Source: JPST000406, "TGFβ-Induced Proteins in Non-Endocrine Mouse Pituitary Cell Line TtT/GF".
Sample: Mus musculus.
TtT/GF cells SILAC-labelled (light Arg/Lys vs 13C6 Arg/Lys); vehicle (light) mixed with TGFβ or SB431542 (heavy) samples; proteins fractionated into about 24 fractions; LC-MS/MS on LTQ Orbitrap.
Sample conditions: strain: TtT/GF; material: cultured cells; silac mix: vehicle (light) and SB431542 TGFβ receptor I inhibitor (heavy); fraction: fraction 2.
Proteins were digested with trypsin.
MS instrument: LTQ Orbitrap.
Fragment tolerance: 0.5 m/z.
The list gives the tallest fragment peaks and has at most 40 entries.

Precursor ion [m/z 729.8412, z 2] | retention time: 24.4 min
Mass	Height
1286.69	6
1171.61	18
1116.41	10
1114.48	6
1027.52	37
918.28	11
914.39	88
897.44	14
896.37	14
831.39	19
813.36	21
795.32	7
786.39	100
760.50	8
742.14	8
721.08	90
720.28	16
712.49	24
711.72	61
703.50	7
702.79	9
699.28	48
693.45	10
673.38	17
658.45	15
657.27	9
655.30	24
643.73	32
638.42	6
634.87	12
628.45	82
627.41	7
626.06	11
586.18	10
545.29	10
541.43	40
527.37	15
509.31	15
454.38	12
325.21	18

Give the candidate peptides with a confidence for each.
1. TADGSLQSASSEGSR(+6.02) | 99%

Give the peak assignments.
786.39 (y8); 721.08 (parent-18^2+); 914.39 (y9); 628.45 (y6); 699.28 (y7); 541.43 (y5); 1027.52 (y10); 643.73 (y13^2+); 655.30 (b7-18); 813.36 (b9-18); 831.39 (b9); 325.21 (y3); 1171.61 (y12); 673.38 (b7); 527.37 (b6-18); 897.44 (y9-17); 896.37 (y9-18); 454.38 (y4); 634.87 (y13-18^2+); 918.28 (b10); 545.29 (b6); 586.18 (y12^2+); 1116.41 (b12-18); 760.50 (b8); 1286.69 (y13); 1114.48 (y11)

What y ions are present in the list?
y3, y4, y5, y6, y7, y8, y9, y10, y11, y12 and y13.

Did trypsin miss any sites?
It has none.

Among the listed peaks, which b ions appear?
b6, b7, b8, b9 and b10.